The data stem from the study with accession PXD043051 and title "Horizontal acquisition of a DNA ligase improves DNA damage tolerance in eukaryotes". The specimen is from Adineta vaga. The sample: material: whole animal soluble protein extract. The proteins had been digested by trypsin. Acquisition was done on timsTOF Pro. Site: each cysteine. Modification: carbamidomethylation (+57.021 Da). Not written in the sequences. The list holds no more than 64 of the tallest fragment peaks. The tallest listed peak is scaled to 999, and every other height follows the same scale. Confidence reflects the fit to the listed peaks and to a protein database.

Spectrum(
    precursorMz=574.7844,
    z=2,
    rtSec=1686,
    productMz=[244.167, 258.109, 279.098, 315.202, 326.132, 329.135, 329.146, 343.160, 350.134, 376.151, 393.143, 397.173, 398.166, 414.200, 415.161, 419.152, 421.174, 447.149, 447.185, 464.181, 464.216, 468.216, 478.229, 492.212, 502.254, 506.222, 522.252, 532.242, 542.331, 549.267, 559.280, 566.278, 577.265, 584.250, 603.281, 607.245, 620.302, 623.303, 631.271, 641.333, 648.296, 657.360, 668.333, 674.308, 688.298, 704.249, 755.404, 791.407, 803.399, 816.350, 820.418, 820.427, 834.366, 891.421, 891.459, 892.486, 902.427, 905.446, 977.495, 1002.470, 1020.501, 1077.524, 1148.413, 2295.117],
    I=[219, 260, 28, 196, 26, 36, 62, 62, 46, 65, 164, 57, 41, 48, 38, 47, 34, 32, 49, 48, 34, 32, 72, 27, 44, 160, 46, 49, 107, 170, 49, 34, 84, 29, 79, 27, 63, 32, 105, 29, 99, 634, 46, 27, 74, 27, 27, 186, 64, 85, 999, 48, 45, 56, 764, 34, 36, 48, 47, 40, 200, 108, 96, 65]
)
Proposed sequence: AGEAYDNLAPK
Assignment confidence: confident
PTMs: none | Intensity explained: 65% | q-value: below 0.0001 | Neutral mass: 1147.554 Da | Residues whose order the peaks leave open: N7-L8
Annotated peaks: 820.418 -> y7; 891.459 -> y8; 657.360 -> y6; 258.109 -> b3; 244.167 -> y2; 1020.501 -> y9; 315.202 -> y3; 393.143 -> int. YDN; 1077.524 -> y10; 542.331 -> y5; 816.350 -> b8-H2O; 803.399 -> y7-NH3; 329.146 -> b4; 343.160 -> int. DNL; 414.200 -> int. DNLA; 464.181 -> int. AYDN; 350.134 -> int. AYD; 834.366 -> b8; 1002.470 -> b10; 566.278 -> parent-NH3(2+); 464.216 -> a5; 421.174 -> int. GEAY; 279.098 -> int. YD; 492.212 -> b5; 607.245 -> b6; 704.249 -> b7-NH3